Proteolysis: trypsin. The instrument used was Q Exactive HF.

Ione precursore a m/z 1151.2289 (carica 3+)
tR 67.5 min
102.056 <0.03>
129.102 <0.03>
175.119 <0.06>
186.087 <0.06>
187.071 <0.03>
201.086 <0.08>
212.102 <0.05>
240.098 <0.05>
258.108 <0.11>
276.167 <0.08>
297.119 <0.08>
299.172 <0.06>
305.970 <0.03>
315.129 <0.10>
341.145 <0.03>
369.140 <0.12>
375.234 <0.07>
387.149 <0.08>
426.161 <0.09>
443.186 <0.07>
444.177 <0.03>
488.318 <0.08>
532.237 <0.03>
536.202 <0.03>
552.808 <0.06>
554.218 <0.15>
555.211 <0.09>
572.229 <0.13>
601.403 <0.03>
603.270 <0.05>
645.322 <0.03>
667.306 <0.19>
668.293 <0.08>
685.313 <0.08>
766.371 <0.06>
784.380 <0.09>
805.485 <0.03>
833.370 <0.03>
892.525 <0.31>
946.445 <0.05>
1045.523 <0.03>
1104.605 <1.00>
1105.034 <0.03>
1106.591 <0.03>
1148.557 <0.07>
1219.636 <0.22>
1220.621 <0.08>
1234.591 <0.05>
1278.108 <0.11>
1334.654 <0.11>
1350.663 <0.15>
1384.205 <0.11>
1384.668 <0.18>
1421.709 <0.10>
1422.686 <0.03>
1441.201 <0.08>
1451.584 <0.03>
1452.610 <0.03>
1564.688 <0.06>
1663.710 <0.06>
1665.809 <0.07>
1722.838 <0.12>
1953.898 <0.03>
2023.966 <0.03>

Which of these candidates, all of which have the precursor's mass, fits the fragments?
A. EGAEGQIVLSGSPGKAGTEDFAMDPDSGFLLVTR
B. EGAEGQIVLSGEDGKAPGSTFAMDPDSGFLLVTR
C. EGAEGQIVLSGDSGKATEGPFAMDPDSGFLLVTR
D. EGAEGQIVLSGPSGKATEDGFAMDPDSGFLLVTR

Option C: EGAEGQIVLSGDSGKATEGPFAMDPDSGFLLVTR. Matched b and y ions stand at 23 for A, 23 for B, 27 for C and 23 for D.

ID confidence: 99%
Peak assignments: 175.119 [y1] | 276.167 [y2] | 375.234 [y3] | 488.318 [y4] | 601.403 [y5] | 805.485 [y7] | 892.525 [y8] | 1104.605 [y10] | 552.808 [y10²⁺] | 1219.636 [y11] | 1350.663 [y12] | 1421.709 [y13] | 1665.809 [y15] | 1722.838 [y16] | 2023.966 [y19] | 1105.034 [y21²⁺] | 1148.557 [y22²⁺] | 1234.591 [y24²⁺] | 1278.108 [y25²⁺] | 1334.654 [y26²⁺] | 187.071 [b2] | 258.108 [b3] | 387.149 [b4] | 444.177 [b5] | 572.229 [b6] | 685.313 [b7] | 784.380 [b8] | 240.098 [b3-H2O] | 369.140 [b4-H2O] | 426.161 [b5-H2O] | 554.218 [b6-H2O] | 555.211 [b6-NH3] | 667.306 [b7-H2O] | 668.293 [b7-NH3] | 766.371 [b8-H2O] | 102.056 [a1] | 186.087 [int GQ] | 201.086 [int AE] | 297.119 [int EGQ-H2O] | 299.172 [int GQI] | 315.129 [int EGQ]